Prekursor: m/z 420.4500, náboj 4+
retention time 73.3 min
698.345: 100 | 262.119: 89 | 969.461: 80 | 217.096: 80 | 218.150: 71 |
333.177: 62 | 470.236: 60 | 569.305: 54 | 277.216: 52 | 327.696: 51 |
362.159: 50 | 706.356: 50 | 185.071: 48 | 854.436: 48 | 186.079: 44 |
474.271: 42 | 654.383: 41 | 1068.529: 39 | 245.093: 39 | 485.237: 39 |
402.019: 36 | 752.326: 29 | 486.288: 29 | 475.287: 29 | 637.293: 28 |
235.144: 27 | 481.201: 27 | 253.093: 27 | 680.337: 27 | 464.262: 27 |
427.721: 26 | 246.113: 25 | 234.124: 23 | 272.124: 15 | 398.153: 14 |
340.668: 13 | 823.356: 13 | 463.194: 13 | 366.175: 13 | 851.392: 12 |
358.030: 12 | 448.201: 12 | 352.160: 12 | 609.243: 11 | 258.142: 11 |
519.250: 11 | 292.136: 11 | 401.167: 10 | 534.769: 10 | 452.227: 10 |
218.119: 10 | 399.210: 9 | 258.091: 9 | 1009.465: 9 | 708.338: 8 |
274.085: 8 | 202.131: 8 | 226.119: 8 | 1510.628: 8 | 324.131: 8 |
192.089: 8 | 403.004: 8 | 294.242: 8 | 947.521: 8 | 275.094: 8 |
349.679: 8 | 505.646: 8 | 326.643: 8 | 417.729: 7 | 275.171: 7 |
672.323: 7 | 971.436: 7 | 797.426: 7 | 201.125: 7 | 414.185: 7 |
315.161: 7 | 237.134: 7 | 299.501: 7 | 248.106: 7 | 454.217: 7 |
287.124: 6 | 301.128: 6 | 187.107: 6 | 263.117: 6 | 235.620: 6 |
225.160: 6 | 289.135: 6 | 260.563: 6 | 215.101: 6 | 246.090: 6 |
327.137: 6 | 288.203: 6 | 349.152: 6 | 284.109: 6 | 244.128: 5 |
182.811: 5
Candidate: FNWYVDGVEVHN[+0.9840]AK
Estimated confidence: 99%
Could also be: n/a
Molecular formula: C78H107N19O23
Monoisotopic mass: 1677.7787 Da
Intensity explained: 48%
Precursor neutral mass: 1677.771 Da
Peaks accounted for: [(218.150, "y2+"), (333.177, "y3+"), (470.236, "y4+"), (235.620, "y4++"), (569.305, "y5+"), (698.345, "y6+"), (349.679, "y6++"), (797.426, "y7+"), (399.210, "y7++"), (854.436, "y8+"), (427.721, "y8++"), (969.461, "y9+"), (485.237, "y9++"), (1068.529, "y10+"), (534.769, "y10++"), (262.119, "b2+"), (448.201, "b3+"), (201.125, "y2-NH3+"), (452.227, "y4-H2O+"), (680.337, "y6-H2O+"), (340.668, "y6-H2O++"), (245.093, "b2-NH3+"), (234.124, "a2+"), (187.107, "internal VD-CO"), (215.101, "internal VD"), (237.134, "internal VH"), (253.093, "internal HN[+0.9840]"), (272.124, "internal VDG"), (301.128, "internal NW"), (324.131, "internal HN[+0.9840]A"), (352.160, "internal VHN[+0.9840]"), (366.175, "internal EVH"), (401.167, "internal DGVE"), (481.201, "internal EVHN[+0.9840]")]

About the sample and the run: Sample from Homo sapiens. Digest: trypsin. The fragments were produced by HCD.